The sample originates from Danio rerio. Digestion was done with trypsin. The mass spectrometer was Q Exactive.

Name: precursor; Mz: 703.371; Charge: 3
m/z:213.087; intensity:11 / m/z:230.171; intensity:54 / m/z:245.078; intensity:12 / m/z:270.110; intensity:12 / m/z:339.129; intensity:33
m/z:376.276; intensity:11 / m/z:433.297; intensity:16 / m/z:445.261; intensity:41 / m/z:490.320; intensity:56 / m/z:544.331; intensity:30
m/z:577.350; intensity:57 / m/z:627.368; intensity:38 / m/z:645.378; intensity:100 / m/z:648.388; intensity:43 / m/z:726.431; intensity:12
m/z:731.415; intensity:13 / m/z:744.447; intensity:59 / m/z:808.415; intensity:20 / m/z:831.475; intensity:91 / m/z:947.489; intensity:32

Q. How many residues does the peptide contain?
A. Its length is 17 residues.

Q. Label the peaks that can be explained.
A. 376.276 is y1 | 433.297 is y2 | 490.320 is y3 | 577.350 is y4 | 648.388 is y5 | 808.415 is y6 | 445.261 is b2 | 544.331 is b3 | 645.378 is b4 | 744.447 is b5 | 831.475 is b6 | 627.368 is b4-18 | 726.431 is b5-18 | 213.087 is PD internal | 270.110 is PDG internal | 230.171 is whole tag

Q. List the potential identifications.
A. [TMT6plex]-NTVTVSPDGSLC[Carbamidomethyl]ASGGK[TMT6plex]
Chance of being right: 0.99
Runners-up: none close

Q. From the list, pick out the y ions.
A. y1, y2, y3, y4, y5 and y6.